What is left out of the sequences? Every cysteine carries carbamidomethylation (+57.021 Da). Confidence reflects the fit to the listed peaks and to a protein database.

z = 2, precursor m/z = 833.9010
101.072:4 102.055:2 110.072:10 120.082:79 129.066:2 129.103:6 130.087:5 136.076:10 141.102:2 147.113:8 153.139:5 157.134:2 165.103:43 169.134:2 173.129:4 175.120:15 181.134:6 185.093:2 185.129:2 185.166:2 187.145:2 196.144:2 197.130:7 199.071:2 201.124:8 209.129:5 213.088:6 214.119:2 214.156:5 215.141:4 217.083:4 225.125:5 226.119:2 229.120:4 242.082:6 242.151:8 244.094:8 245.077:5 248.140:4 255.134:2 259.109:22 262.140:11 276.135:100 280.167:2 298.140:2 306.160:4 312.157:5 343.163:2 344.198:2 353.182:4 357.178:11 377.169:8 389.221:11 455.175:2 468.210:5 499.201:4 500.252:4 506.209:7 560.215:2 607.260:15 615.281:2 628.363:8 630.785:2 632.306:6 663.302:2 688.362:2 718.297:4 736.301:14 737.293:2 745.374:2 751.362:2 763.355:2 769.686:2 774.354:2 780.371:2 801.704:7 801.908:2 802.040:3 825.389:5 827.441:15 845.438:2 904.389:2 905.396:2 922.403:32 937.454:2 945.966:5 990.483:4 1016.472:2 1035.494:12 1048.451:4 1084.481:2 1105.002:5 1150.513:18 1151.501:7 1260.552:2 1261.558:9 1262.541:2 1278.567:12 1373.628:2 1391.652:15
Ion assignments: y1 147.113, y2 262.140, y3 377.169, y4 506.209, y5 607.260, y6 736.301, y8 922.403, y9 1035.494, y10 1150.513, y11 1278.567, y12 1391.652, b2 276.135, b3 389.221, b5 632.306, y1-18 129.103, y1-17 130.087, y6-18 718.297, y8-18 904.389, y11-18 1260.552, y11-17 1261.558, y11-18^2 630.785, y12-18 1373.628, y13-18^2 751.362, b2-17 259.109, b4-17 500.252, b5-17 615.281, a2 248.140, prec-17^2 825.389, int. IS-28 173.129, int. IS 201.124, int. QI-28 214.156, int. ED-28 217.083, int. DI 229.120, int. QI 242.151, int. QD 244.094, int. ED 245.077, int. IQD 357.178, imm. Q 101.072, imm. E 102.055, imm. F 120.082, y8-18 iso1 905.396
Hits:
1. FQIQDISVETEDN(+0.98)K, probability 0.99
Elemental formula: C71H111N17O29
Monoisotopic mass: 1665.7734 Da
Precursor error: +8.4 ppm
Share of listed intensity explained: 65%
Cleavages seen: 11 of 13
Precursor neutral mass: 1665.787 Da

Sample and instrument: Sample source (organism): Homo sapiens. Experimental condition: method: Q Exactive, LC-MS/MS. Digestion enzyme: trypsin. Fragmentation by HCD.